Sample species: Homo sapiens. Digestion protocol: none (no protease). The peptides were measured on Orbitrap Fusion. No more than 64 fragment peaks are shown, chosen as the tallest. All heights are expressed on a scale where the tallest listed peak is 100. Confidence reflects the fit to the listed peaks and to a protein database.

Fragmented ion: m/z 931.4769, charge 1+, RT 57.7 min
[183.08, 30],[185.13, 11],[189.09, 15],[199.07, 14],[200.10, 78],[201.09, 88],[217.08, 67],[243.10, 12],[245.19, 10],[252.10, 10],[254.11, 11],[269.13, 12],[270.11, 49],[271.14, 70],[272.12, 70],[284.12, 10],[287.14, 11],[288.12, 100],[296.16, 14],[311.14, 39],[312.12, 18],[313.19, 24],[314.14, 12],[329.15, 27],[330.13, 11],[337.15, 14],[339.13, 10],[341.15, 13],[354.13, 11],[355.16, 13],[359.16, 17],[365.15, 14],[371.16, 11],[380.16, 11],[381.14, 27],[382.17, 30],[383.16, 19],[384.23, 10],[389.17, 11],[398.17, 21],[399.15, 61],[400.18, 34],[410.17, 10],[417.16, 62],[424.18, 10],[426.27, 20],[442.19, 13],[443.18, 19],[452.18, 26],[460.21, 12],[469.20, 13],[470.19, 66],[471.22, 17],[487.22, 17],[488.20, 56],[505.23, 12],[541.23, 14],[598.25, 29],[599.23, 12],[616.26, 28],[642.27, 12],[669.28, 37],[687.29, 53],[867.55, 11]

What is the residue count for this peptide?
Length: 9 residues.

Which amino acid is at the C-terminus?
It is leucine or isoleucine (L/I).

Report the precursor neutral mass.
The expression (m/z − 1.00728) × 1 evaluates to 930.470 Da.

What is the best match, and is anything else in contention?
SEAEAQALL [secure]

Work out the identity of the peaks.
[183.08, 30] n/a,[185.13, 11] n/a,[189.09, 15] a2,[199.07, 14] n/a,[200.10, 78] n/a,[201.09, 88] n/a,[217.08, 67] b2,[243.10, 12] n/a,[245.19, 10] y2,[252.10, 10] n/a,[254.11, 11] AEA-H2O internal,[269.13, 12] n/a,[270.11, 49] n/a,[271.14, 70] AQA internal,[272.12, 70] AEA internal,[284.12, 10] n/a,[287.14, 11] n/a,[288.12, 100] b3,[296.16, 14] n/a,[311.14, 39] EAQ-H2O internal,[312.12, 18] EAE-H2O internal,[313.19, 24] QAL internal,[314.14, 12] n/a,[329.15, 27] EAQ internal,[330.13, 11] EAE internal,[337.15, 14] n/a,[339.13, 10] n/a,[341.15, 13] n/a,[354.13, 11] n/a,[355.16, 13] n/a,[359.16, 17] n/a,[365.15, 14] n/a,[371.16, 11] n/a,[380.16, 11] n/a,[381.14, 27] n/a,[382.17, 30] n/a,[383.16, 19] n/a,[384.23, 10] AQAL internal,[389.17, 11] a4,[398.17, 21] n/a,[399.15, 61] b4-H2O,[400.18, 34] AEAQ internal,[410.17, 10] n/a,[417.16, 62] b4,[424.18, 10] n/a,[426.27, 20] y4-H2O,[442.19, 13] n/a,[443.18, 19] n/a,[452.18, 26] n/a,[460.21, 12] a5,[469.20, 13] n/a,[470.19, 66] b5-H2O,[471.22, 17] n/a,[487.22, 17] n/a,[488.20, 56] b5,[505.23, 12] n/a,[541.23, 14] n/a,[598.25, 29] b6-H2O,[599.23, 12] b6-NH3,[616.26, 28] b6,[642.27, 12] n/a,[669.28, 37] b7-H2O,[687.29, 53] b7,[867.55, 11] n/a

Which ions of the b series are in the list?
b2, b3, b4, b5, b6 and b7.

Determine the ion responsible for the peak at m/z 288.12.
The signal at m/z 288.12 is annotated b3: the first 3 residues (SEA), charge 1+.

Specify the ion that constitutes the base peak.
m/z 288.12 represents b3, namely the first 3 residues (SEA), charge 1+.

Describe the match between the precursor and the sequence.
Error +4.1 ppm vs. calculated m/z 931.4731.